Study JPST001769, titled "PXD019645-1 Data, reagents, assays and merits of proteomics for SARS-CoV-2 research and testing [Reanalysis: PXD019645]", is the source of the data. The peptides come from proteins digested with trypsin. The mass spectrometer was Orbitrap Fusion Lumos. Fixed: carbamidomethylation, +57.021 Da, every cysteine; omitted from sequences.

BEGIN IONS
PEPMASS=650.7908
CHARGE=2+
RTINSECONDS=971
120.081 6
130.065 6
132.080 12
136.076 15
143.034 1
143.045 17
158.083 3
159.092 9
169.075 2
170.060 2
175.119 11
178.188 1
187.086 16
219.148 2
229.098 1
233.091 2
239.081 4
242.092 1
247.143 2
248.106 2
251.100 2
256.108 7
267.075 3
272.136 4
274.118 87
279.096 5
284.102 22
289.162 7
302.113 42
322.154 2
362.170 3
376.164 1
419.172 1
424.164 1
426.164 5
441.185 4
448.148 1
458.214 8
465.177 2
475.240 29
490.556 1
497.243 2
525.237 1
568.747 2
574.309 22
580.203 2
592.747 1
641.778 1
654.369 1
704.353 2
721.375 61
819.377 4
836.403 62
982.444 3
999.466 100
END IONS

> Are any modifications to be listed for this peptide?
No reportable modification.

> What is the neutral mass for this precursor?
1299.567 Da [(m/z − 1.00728) × 2].

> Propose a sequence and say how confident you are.
  DWYDFVWNR | high

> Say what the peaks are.
immonium F: 120.081
immonium Y: 136.076
immonium W: 159.092
y1: 175.119
int FV-CO: 219.148
int FV: 247.143
int YD-CO: 251.100
y2-NH3: 272.136
a2: 274.118
int YD: 279.096
b2-H2O: 284.102
y2: 289.162
b2: 302.113
int DFV: 362.170
int YDF: 426.164
y3-NH3: 458.214
b3: 465.177
y3: 475.240
int YDFV: 525.237
y4: 574.309
b4: 580.203
precursor-H2O 2+: 641.778
y5-NH3: 704.353
y5: 721.375
y6-NH3: 819.377
y6: 836.403
y7-NH3: 982.444
y7: 999.466

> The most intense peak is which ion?
Peak m/z 999.466 -> y7: the last 7 residues (YDFVWNR), charge 1+.

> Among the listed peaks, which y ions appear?
y1, y2, y3, y4, y5, y6 and y7.

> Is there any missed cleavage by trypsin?
Missed sites: 0.

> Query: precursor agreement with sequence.
The expected m/z is 650.7909, making the error -0.2 ppm.